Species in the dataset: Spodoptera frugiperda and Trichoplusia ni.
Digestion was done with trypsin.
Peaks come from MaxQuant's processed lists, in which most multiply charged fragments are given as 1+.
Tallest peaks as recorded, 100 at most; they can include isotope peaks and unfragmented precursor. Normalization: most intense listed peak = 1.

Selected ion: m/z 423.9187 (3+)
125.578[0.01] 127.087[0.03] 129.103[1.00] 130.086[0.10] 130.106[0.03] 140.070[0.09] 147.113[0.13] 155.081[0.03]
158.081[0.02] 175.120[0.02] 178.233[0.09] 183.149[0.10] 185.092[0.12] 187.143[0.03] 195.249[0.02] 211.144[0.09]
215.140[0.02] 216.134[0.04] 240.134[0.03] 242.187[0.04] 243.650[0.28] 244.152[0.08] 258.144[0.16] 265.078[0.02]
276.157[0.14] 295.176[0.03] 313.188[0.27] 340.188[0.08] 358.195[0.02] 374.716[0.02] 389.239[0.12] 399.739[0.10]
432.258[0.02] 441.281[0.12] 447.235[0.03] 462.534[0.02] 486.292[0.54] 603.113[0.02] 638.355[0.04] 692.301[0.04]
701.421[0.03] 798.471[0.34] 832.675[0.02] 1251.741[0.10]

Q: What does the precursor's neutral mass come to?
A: 1268.734 Da, obtained as 3 × (m/z − 1.00728).

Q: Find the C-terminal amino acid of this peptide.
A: The residue is lysine (K).

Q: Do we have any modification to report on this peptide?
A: No, none.

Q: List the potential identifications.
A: ETLKPSKPLEK
Assignment confidence: 0.99

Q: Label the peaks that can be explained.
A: 147.11 y1, 276.16 y2, 389.24 y3, 486.29 y4, 243.65 y4^2+, 701.42 y6, 798.47 y7, 399.74 y7^2+, 129.10 y1-18, 130.09 y1-17, 258.14 y2-18, 638.36 b6-18, 432.26 b8-18^2+, 183.15 int. PL-28, 185.09 int. PS, 187.14 int. TL-28, 211.14 int. PL, 215.14 int. TL, 216.13 int. SK, 242.19 int. LK, 295.18 int. KPS-18, 313.19 int. KPS, 340.19 int. PLE, 441.28 int. KPSK, 130.11 y1-18 M+1, 244.15 y4^2+ M+1

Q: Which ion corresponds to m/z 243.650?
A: The annotation at m/z 243.650 is y4^2+, which stands for the last 4 residues (PLEK), charge 2+.

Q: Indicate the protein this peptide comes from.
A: Splicing factor 3B subunit 2 (LOC113505020, A0A7E5WRE5, Trichoplusia ni), residues 387 to 397.